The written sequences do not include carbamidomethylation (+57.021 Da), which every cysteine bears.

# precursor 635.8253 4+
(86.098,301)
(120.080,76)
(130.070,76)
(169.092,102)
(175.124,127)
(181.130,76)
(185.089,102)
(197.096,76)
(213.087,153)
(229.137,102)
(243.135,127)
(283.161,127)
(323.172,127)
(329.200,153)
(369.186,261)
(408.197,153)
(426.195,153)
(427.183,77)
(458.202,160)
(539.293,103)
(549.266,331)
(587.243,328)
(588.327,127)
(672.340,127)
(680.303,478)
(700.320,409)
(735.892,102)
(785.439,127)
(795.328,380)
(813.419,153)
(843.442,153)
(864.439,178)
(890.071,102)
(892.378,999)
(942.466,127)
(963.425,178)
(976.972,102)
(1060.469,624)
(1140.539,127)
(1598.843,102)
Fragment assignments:
588.327 → y5
1598.843 → y14
864.439 → y15^2
458.202 → b4
587.243 → b5
700.320 → b6
813.419 → b7
942.466 → b8
976.972 → b17^2
408.197 → y7-NH3^2
86.098 → L/I immonium
Best match: DRADEILEETLLRGPEDMKPGR - 90%
Mods: none | Chemical formula: C106H178N32O38S | Theoretical neutral mass: 2539.2701 Da | Matched intensity: 27% | Protein match: Filensin (BFSP1, Q06002) | Location: 379-400 | Order not shown by the fragments: D1-D4, E9-D17, M18-R22

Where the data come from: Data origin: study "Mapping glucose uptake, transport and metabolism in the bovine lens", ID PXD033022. In terms of species, the sample is from Bos taurus. Digestion of the proteins employed trypsin. Spectra from TripleTOF 5600.